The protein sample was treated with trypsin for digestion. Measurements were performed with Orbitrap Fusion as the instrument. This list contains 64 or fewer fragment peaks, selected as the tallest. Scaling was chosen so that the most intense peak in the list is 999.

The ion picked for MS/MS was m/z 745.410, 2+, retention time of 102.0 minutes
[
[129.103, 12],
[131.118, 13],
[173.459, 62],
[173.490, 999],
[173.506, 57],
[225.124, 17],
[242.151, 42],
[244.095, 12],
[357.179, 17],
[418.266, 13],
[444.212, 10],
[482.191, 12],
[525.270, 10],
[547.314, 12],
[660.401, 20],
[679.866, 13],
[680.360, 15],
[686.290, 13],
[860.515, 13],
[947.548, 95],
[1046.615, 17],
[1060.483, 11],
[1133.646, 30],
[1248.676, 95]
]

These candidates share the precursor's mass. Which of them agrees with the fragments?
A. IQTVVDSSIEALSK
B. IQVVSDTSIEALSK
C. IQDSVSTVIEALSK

Option C.

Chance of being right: 99%
Assigned peaks: 129.103 (y1-H2O), 225.124 (b2-NH3), 242.151 (b2), 357.179 (b3), 418.266 (y4), 444.212 (b4), 525.270 (b5-H2O), 547.314 (y5), 660.401 (y6), 679.866 (y13-H2O(2+)), 680.360 (y13-NH3(2+)), 860.515 (y8), 947.548 (y9), 1046.615 (y10), 1133.646 (y11), 1248.676 (y12)